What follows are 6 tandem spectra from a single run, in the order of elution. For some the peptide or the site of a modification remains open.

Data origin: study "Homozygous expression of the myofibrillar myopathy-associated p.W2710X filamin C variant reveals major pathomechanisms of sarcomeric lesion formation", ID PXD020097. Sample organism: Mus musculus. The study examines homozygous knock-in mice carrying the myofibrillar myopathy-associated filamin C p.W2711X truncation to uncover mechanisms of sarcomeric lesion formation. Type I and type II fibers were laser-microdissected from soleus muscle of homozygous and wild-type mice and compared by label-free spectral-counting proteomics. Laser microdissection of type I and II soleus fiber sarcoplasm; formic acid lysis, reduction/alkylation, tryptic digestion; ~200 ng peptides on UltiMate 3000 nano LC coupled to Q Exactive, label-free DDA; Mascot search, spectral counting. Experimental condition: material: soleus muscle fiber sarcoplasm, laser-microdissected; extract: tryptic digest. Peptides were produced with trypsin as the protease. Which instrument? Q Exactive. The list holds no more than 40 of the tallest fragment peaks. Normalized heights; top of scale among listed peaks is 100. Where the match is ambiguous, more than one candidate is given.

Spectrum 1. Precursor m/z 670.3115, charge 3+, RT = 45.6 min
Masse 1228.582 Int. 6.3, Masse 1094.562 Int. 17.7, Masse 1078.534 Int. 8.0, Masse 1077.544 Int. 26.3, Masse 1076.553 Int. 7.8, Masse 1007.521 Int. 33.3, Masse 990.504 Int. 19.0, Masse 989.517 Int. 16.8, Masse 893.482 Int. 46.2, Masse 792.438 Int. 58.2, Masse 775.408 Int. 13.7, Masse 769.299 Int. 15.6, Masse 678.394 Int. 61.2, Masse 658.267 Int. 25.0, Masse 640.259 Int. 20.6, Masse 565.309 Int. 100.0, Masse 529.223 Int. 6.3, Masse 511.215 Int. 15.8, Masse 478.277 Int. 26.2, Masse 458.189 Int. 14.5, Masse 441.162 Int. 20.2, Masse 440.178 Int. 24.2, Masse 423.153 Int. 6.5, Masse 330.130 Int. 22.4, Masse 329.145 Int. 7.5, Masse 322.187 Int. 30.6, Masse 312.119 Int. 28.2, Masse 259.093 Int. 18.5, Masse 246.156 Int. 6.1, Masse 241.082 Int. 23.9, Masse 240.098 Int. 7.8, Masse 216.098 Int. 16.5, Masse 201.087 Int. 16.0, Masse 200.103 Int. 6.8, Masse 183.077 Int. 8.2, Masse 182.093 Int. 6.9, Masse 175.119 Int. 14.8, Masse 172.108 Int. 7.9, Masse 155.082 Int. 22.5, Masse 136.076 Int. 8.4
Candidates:
  QAEEAEEQSNTNLSK[+27.9949]FR [0.90]
Formula: C82H129N25O34; Explained intensity: 89%
Peaks accounted for: {"172.108": "a2", "175.119": "y1", "182.093": "b2-18", "183.077": "b2-17", "200.103": "b2", "201.087": "int. AE", "216.098": "int. QS", "241.082": "int. EE-18", "259.093": "int. EE", "312.119": "b3-17", "322.187": "y2", "329.145": "b3", "330.130": "int. AEE", "440.178": "b4-18", "441.162": "b4-17", "458.189": "b4", "478.277": "y3", "511.215": "b5-18", "529.223": "b5", "565.309": "y4", "640.259": "b6-18", "658.267": "b6", "678.394": "y5", "769.299": "b7-18", "775.408": "y6-17", "792.438": "y6", "893.482": "y7", "989.517": "y8-18", "990.504": "y8-17", "1007.521": "y8", "1076.553": "y9-18", "1094.562": "y9"}

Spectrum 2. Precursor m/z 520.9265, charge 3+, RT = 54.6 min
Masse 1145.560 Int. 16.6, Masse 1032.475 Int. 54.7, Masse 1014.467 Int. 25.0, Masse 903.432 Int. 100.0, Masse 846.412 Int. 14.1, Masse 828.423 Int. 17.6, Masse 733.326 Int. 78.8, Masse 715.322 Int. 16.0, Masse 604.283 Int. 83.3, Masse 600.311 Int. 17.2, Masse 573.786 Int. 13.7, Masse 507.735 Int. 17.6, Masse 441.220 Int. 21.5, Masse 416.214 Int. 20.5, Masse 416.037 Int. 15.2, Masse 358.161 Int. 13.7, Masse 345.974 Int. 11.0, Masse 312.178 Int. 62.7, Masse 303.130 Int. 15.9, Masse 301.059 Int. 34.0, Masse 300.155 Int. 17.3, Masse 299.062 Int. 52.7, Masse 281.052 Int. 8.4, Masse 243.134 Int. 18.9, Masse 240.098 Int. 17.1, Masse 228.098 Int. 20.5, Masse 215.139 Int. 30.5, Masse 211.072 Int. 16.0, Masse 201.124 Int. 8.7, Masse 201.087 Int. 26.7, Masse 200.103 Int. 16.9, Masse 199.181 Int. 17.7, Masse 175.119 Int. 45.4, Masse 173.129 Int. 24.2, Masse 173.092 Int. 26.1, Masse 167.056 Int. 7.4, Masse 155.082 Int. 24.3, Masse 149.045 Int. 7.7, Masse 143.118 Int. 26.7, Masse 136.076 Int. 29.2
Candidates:
  [+57.0215]-STGLIEGLEYEHR [0.75]
Peaks accounted for: {"136.076": "Imm-Y", "175.119": "y1", "215.139": "int. IE-28", "228.098": "b2-18", "243.134": "int. IE", "300.155": "int. IEG", "303.130": "b3", "312.178": "y2", "358.161": "y5-18^2", "416.214": "b4", "441.220": "y3", "507.735": "y8-18^2", "604.283": "y4", "715.322": "y5-18", "733.326": "y5", "846.412": "y6", "903.432": "y7", "1014.467": "y8-18", "1032.475": "y8", "1145.560": "y9"}

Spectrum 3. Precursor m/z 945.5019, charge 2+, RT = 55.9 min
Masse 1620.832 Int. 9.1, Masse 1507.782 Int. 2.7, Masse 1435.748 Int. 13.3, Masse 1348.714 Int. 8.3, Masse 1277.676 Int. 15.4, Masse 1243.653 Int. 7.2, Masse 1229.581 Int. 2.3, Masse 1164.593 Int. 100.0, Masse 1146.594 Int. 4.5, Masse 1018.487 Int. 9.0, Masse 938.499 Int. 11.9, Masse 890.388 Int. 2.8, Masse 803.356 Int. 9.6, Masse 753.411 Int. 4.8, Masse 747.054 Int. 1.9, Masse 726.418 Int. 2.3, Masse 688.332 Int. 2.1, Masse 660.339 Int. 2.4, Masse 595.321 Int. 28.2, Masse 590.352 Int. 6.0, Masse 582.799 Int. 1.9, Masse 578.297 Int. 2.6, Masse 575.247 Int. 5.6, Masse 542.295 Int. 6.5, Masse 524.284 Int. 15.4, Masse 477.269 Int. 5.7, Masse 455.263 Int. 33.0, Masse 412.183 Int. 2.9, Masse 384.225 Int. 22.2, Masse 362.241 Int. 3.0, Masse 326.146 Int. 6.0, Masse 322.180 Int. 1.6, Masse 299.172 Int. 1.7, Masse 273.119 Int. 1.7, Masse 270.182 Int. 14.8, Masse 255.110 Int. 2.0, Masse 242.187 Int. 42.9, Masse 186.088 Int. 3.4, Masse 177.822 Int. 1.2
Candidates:
  [+57.0215]-VLNASAIPEGQYIDSKK [0.70]
Peaks accounted for: {"186.088": "int. NA", "242.187": "a2", "255.110": "int. NAS-18", "270.182": "b2", "273.119": "int. NAS", "299.172": "int. LNA", "362.241": "y3", "384.225": "b3", "412.183": "int. PEGQ", "455.263": "b4", "477.269": "y4", "524.284": "b5-18", "542.295": "b5", "575.247": "int. PEGQY", "582.799": "y10^2", "590.352": "y5", "595.321": "b6-18", "688.332": "int. PEGQYI", "726.418": "b7", "753.411": "y6", "938.499": "y8", "1164.593": "y10", "1277.676": "y11", "1348.714": "y12", "1435.748": "y13", "1620.832": "y15"}

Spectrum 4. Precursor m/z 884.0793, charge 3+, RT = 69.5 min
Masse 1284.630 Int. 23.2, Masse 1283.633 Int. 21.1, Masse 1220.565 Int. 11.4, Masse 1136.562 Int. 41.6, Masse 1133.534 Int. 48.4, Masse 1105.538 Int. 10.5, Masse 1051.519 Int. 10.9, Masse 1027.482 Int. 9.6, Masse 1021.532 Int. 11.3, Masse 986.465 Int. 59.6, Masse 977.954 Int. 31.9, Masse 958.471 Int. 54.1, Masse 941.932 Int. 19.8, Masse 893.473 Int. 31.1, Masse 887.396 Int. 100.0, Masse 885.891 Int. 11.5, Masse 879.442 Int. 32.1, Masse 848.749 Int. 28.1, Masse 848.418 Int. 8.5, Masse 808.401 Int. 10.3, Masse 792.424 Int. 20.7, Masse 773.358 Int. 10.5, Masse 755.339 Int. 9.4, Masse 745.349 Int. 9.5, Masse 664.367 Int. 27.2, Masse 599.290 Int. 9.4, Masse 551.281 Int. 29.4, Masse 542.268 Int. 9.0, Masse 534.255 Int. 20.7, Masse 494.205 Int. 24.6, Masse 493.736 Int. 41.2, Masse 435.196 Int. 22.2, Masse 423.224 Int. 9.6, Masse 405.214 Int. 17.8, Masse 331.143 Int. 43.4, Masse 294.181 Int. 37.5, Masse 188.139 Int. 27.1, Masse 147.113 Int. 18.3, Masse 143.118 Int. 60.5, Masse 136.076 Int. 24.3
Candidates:
  [+57.0215]-RAGAEGSSNVFSM[+15.9949]FDQTQIQEFK [0.55]
  RAGAE[+57.0215]GSSNVFSM[+15.9949]FDQTQIQEFK [0.10]
Too few site-determining ions to place the modification firmly.
Peaks accounted for under the best match: {"147.113": "y1", "294.181": "y2", "405.214": "y3-18", "423.224": "y3", "435.196": "b9-18^2", "493.736": "b10^2", "534.255": "y4-17", "542.268": "b5", "551.281": "y4", "599.290": "b6", "664.367": "y5", "755.339": "b8-18", "773.358": "b8", "792.424": "y6", "887.396": "b9", "893.473": "y7", "958.471": "a10", "986.465": "b10", "1021.532": "y8", "1105.538": "a11", "1133.534": "b11", "1136.562": "y9", "1220.565": "b12", "1283.633": "y10", "1284.630": "y10 M+1"}

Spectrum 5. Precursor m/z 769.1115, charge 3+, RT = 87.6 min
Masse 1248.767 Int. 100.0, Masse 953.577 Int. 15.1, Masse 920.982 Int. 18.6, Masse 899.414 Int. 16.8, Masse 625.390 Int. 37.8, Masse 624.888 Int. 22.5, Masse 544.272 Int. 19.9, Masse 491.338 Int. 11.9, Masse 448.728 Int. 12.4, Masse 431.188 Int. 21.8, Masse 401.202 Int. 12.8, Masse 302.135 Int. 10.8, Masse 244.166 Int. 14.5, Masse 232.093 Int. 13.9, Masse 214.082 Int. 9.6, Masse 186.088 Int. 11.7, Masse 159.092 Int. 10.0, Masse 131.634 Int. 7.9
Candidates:
  [+57.0215]-SSAQLVVSDIPVVLTRPLEPK [0.40]
Peaks accounted for: {"214.082": "b2-18", "232.093": "b2", "244.166": "y2", "302.135": "int. VSD", "401.202": "int. VVSD", "431.188": "b4", "544.272": "b5", "624.888": "y11^2", "953.577": "y8", "1248.767": "y11"}

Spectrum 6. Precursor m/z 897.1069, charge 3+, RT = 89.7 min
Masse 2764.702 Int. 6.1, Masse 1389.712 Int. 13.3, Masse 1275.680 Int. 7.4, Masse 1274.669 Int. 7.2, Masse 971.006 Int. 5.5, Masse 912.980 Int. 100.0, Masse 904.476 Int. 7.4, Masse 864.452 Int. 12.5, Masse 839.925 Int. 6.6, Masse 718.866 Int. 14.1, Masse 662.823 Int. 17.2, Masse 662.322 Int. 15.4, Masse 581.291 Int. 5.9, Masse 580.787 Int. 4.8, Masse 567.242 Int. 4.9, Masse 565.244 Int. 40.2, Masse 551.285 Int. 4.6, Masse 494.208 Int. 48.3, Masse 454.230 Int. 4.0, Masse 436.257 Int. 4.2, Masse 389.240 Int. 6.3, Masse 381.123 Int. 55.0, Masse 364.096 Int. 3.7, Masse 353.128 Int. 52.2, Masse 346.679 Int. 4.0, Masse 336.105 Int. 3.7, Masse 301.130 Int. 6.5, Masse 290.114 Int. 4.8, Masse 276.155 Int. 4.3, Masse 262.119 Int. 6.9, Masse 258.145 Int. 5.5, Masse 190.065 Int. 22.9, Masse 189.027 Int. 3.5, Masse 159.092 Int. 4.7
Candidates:
  [+57.0215]-C[+57.0215]YLAWNPPLQDGGASISHYIIEK [0.40]
Peaks accounted for: {"159.092": "Imm-W", "190.065": "a1", "258.145": "y2-18", "276.155": "y2", "301.130": "int. WN", "353.128": "a2", "381.123": "b2", "389.240": "y3", "436.257": "int. PPLQ", "454.230": "int. PLQD", "494.208": "b3", "551.285": "int. PPLQD", "565.244": "b4", "864.452": "y16^2", "904.476": "y17-17^2", "912.980": "y17^2", "1274.669": "y12", "1275.680": "y12 M+1", "1389.712": "y13"}